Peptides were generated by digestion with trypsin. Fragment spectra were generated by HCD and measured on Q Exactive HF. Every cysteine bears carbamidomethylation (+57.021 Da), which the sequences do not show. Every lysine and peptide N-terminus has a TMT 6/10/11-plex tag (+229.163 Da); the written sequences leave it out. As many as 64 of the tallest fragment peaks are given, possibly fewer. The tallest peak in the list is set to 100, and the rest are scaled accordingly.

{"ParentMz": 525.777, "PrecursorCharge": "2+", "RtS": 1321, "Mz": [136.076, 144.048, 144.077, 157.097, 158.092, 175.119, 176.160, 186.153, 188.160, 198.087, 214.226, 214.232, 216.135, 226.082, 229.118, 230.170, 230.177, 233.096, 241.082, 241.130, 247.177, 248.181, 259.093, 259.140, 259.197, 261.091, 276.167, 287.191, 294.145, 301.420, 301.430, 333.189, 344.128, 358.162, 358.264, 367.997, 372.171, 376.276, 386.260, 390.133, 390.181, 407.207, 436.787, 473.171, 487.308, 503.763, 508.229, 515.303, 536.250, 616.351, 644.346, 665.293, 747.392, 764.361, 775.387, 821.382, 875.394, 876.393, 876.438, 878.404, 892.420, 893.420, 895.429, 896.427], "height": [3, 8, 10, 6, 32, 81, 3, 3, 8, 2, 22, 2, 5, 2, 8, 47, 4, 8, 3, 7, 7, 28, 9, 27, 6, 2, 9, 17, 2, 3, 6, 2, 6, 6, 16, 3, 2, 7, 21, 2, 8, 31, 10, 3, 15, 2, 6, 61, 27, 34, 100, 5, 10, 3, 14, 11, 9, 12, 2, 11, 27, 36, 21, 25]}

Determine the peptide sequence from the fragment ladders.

The precursor appears at m/z 525.777 with charge 2+; its neutral mass is 1049.539 Da.

y series, read from the C-terminus, beginning at water plus a proton (19.018):
y1 175.119: +156.101 = R
y2 276.167: +101.048 = T
y3 407.207: +131.040 = M
y4 536.250: +129.043 = E
y5 665.293: +129.043 = E
y6 764.361: +99.068 = V
Beyond the last y ion, up to the whole peptide (MH+): 286.19 = G with the terminal +229.16

b ladder (N-terminus first), start = proton (1.007):
b1 287.191: +286.184 = G with the terminal +229.16
b2 386.260: +99.069 = V
b3 515.303: +129.043 = E
b4 644.346: +129.043 = E
b5 775.387: +131.041 = M
b6 876.438: +101.051 = T
MH+ less water exceeds the last b ion by 156.10, corresponding to R

The peptide assignment is GVEEMTR, for which the calculated mass is 1049.538 Da.

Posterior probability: 99%
Peak assignments:
| m/z | ion |
|---|---|
| 644.346 | b4 |
| 175.119 | y1 |
| 515.303 | b3 |
| 230.170 | cleaved tag |
| 616.351 | a4 |
| 158.092 | y1-NH3 |
| 407.207 | y3 |
| 536.250 | y4 |
| 259.140 | y2-NH3 |
| 386.260 | b2 |
| 287.191 | b1 |
| 358.264 | a2 |
| 487.308 | a3 |
| 775.387 | b5 |
| 747.392 | a5 |
| 259.093 | internal EE |
| 276.167 | y2 |
| 229.118 | internal VE |
| 233.096 | internal MT |
| 390.181 | y3-NH3 |
| 259.197 | a1 |
| 358.162 | internal VEE |
| 665.293 | y5 |
| 764.361 | y6 |
| 241.082 | internal EE-H2O |
| 876.438 | b6 |
| 390.133 | internal EEM |
| 261.091 | internal EM |